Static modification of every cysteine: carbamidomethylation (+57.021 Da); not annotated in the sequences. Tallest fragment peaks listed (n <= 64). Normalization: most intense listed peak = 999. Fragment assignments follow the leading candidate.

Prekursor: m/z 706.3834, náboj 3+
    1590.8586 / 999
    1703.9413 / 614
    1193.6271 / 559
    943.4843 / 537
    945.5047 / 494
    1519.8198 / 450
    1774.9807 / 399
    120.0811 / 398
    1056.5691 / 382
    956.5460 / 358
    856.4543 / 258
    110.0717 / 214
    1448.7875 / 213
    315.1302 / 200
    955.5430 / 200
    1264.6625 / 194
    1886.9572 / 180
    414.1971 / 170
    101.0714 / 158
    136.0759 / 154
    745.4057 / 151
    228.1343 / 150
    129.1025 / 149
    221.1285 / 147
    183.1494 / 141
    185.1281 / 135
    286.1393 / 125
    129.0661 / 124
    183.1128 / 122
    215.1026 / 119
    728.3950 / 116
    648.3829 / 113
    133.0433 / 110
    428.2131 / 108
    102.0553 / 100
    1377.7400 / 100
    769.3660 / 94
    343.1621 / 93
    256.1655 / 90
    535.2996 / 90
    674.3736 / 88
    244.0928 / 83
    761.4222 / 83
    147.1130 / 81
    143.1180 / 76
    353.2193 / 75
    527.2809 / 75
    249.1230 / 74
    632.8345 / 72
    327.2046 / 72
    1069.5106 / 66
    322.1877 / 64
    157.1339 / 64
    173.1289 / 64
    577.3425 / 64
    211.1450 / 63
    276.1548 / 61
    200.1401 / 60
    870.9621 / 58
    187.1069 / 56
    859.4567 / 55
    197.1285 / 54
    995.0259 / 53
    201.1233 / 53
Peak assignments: 185.13 (y1+ +R[Label:13C(6)15N(4)]); 221.13 (y3++ +QQ); 728.40 (y6+ +SSI); 856.45 (y8+ +GA); 943.48 (y9+ +S); 1056.57 (y10+ +I); 1193.63 (y11+ +H); 1264.66 (y12+ +A); 632.83 (y12++); 1377.74 (y13+ +L); 1448.79 (y14+ +A); 1519.82 (y15+ +A); 1590.86 (y16+ +A); 1703.94 (y17+ +L); 1774.98 (y18+ +A); 945.50 (y19++ +D); 129.07 (b2+ +GA); 228.13 (b3+ +V); 343.16 (b4+ +D); 414.20 (b5+ +A); 527.28 (b6+ +L); 101.07 (a2+); 200.14 (a3+); 173.13 (IS-CO internal); 183.11 (IS-H2O internal); 187.11 (VD-CO internal); 201.12 (IS internal); 215.10 (VD internal); 256.17 (ALA internal); 286.14 (AVD internal); 322.19 (LAH internal); 327.20 (ALAA internal); 110.07 (imm. H)
Suggested sequence: GAVDALAAALAHISGASSIQQR[Label:13C(6)15N(4)], probability 0.99
Mods: a heavy SILAC label on R22 | Elemental formula: C83[13C]6H151N25[15N]4O30 | Bonds covered: 16 of 21 | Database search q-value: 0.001 | Protein match: Nucleolar RNA helicase 2 (LOC423693, A0A8V0ZTR5) | Measured neutral mass: 2116.128 Da | Residues whose order the peaks leave open: G1-A2, G15-A16, S17-I19

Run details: Source organism: Gallus gallus. The proteins underwent trypsin digestion. The measurements were made on LTQ Orbitrap Velos.